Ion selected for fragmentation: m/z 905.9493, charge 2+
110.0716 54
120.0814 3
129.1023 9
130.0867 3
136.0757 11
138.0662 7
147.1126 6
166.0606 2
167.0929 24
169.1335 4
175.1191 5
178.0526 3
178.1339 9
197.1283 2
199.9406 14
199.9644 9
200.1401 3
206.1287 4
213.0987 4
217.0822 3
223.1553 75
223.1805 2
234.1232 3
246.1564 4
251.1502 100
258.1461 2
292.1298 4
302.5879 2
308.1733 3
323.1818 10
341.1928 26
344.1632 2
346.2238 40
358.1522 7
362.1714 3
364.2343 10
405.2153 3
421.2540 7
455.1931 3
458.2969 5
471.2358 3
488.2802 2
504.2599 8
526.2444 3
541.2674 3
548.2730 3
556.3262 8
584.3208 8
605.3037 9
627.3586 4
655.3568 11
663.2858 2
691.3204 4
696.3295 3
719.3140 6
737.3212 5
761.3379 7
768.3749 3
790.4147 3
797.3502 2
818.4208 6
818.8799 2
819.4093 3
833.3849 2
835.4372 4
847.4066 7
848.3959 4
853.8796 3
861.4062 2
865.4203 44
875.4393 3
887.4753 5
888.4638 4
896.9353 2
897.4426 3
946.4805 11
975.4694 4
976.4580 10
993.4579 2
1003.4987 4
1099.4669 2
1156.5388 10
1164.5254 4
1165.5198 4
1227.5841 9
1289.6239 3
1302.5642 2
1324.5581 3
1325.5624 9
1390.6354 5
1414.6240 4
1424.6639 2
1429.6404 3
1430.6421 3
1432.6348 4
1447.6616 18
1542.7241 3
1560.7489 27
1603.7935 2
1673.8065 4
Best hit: HLLGYAYQPYTYH[+57.0215]K, 90%
Mass error: +0.1 ppm; Matched intensity: 72%; Cleavages seen: 12 of 13; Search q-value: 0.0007; Neutral mass: 1809.884 Da; Order not fixed by the main ion series: H1-L2
Peaks accounted for:
imm(H)	110.07
y1-H2O+	129.10
y1-NH3+	130.09
imm(Y)	136.08
y1+	147.11
a2+	223.16
b2+	251.15
int YQ	292.13
y2-H2O+	323.18
y2+	341.19
int PYT-H2O	344.16
b3-H2O+	346.22
int YH[+57.0215]	358.15
int PYT	362.17
b3+	364.23
int LGYA	405.22
b4+	421.25
int GYAY	455.19
y3+	504.26
a5+	556.33
b5+	584.32
y4+	605.30
a6+	627.36
b6+	655.36
int PYTYH[+57.0215]	719.31
y5+	768.37
b7+	818.42
y6-H2O+	847.41
y6-NH3+	848.40
y6+	865.42
precursor-H2O++	896.94
precursor-NH3++	897.44
b8+	946.48
y7-H2O+	975.47
y7-NH3+	976.46
y8+	1156.54
y9+	1227.58
b11-H2O+	1289.62
y10+	1390.64
y11-H2O+	1429.64
y11-NH3+	1430.64
y11+	1447.66
y12-H2O+	1542.72
y12+	1560.75

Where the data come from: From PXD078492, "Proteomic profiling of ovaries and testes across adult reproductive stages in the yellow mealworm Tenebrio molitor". The sample analysed here came from Tenebrio molitor. Recorded for this sample: material: ovary; time: 1 days post-eclosion. The proteins had been digested by trypsin. The spectra come from Q Exactive HF, and fragmentation was by HCD.